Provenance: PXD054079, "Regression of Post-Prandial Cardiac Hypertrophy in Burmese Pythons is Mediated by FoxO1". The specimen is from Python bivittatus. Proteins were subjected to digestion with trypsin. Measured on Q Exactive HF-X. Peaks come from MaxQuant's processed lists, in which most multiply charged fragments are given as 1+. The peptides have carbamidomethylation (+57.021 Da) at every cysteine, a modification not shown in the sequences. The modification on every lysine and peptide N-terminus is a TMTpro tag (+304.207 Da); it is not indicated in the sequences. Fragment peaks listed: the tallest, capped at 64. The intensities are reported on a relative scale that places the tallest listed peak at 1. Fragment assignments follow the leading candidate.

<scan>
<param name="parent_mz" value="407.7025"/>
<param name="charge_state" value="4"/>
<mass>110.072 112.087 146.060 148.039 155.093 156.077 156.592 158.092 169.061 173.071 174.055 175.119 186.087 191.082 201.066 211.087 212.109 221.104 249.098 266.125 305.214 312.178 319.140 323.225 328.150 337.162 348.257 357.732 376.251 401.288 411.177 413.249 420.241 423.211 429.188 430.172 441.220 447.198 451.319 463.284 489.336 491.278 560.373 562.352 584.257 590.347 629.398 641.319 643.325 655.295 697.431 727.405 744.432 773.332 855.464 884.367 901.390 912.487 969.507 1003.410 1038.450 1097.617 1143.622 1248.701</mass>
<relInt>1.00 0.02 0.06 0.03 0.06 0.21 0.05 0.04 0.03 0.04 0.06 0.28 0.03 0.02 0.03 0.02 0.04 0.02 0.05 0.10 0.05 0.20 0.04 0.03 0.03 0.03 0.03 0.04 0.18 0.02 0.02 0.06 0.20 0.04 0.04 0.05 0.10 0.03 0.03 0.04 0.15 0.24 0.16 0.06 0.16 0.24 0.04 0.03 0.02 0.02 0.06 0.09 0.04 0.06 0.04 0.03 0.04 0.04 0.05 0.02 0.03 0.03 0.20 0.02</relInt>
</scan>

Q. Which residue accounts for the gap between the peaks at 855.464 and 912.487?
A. A gap of 57.023 fits glycine (G), residue mass 57.021.

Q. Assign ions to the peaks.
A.
- y1+, 175.119
- y2+, 312.178
- y2++, 156.592
- y3+, 441.220
- y6+, 773.332
- y7+, 901.390
- y8+, 1038.450
- b1+, 420.241
- b2+, 491.278
- b3+, 590.347
- b4+, 727.405
- b5+, 855.464
- b6+, 912.487
- b7+, 969.507
- y1-NH3+, 158.092
- y3-H2O+, 423.211
- y3-H2O++, 212.109
- y7-NH3+, 884.367
- a2+, 463.284
- a3+, 562.352
- internal QG, 186.087
- internal HQ, 266.125
- imm. H, 110.072
- imm. R-NH3, 112.087
- whole tag, 305.214

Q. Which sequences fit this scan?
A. DAVHQGGW(diox)EHR (0.90)

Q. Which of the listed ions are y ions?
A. y1, y2, y3, y6, y7 and y8.

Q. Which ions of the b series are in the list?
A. b1, b2, b3, b4, b5, b6 and b7.

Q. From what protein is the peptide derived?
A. Neutral alpha-glucosidase AB (GANAB, A0A9F2RC19), residues 520 to 530.